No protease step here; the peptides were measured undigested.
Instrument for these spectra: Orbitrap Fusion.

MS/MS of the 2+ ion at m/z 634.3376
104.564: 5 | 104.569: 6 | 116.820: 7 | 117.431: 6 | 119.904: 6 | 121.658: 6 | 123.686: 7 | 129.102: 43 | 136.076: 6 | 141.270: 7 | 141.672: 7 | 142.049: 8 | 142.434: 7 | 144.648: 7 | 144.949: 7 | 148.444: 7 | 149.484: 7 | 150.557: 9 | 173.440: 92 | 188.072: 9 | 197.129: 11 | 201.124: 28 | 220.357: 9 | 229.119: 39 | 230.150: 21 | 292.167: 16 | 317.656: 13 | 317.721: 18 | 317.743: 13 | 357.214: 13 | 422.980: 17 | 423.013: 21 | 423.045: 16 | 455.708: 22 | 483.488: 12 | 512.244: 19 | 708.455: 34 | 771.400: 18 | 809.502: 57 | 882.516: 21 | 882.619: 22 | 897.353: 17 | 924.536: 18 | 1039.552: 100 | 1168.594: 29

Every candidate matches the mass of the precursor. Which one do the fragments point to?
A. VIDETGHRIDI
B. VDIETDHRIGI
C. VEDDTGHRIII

Chosen: C (VEDDTGHRIII). b and y ion matches: 1 for A, 1 for B and 8 for C.

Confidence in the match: 99%
What each peak is: 201.124 (a2+); 229.119 (b2+); 455.708 (b8++); 512.244 (b9++); 708.455 (y6+); 809.502 (y7+); 924.536 (y8+); 1039.552 (y9+); 1168.594 (y10+)